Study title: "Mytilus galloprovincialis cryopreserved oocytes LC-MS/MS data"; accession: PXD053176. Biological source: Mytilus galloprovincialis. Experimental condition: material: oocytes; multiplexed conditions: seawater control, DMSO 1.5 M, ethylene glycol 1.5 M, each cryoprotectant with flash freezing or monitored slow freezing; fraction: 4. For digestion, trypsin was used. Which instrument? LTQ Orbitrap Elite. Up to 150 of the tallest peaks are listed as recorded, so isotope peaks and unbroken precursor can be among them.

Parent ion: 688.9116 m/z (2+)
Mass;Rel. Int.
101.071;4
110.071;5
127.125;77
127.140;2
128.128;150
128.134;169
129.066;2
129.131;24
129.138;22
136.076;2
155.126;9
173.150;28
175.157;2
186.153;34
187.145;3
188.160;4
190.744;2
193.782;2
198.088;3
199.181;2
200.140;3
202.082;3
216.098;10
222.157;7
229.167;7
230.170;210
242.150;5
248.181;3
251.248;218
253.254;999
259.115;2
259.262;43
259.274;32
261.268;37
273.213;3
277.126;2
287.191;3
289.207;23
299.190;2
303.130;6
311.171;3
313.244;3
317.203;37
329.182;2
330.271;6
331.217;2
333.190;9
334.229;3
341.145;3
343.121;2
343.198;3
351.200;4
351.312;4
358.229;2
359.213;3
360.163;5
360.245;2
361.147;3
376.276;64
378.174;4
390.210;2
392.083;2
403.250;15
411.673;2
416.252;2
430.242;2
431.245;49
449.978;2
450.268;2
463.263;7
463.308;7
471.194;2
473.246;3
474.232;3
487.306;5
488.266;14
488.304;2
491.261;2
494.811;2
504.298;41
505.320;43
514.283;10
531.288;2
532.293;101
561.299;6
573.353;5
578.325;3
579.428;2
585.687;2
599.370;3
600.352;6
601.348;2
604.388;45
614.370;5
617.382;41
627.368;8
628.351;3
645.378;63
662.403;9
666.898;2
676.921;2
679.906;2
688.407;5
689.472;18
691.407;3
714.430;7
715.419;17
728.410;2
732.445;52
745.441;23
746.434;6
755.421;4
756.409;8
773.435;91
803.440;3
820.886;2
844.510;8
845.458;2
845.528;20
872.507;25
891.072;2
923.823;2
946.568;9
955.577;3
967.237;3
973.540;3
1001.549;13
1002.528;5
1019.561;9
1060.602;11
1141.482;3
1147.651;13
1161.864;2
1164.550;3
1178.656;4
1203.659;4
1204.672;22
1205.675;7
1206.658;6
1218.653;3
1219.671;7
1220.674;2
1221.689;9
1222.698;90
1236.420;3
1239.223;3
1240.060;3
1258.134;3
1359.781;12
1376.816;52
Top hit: [+229.1629]-SNTIQVEK[+229.1629] 0.99
PTMs: a TMT 6/10/11-plex tag on the N-terminus and a TMT 6/10/11-plex tag on K8
Chemical formula: C54[13C]8H107N13[15N]2O19
Mass error: +0.7 ppm
Explained intensity: 44%
From protein: Large ribosomal subunit protein uL6 (MGAL_10B005528, A0A8B6D5A0)
Residues: 83-90
Organism: Mytilus galloprovincialis
Explained peaks:
mz,ion
230.170,whole tag
128.134,reporter ion
128.128,reporter ion
532.293,b3
773.435,b5
127.125,reporter ion
376.276,y1
645.378,b4
1376.816,precursor
732.445,y4
431.245,b2
604.388,y3
505.320,y2
504.298,a3
617.382,a4
317.203,b1
872.507,b6
129.131,reporter ion
289.207,a1
745.441,a5
129.138,reporter ion
845.528,y5
715.419,y4-NH3
403.250,a2
1001.549,b7
514.283,b3-H2O
844.510,a6
756.409,b5-NH3
627.368,b4-H2O
714.430,y4-H2O
487.306,y2-H2O
101.071,imm Q
755.421,b5-H2O
343.198,int. TIQ
311.171,int. NTI-H2O
628.351,b4-NH3
679.906,precursor-H2O^2
329.182,int. NTI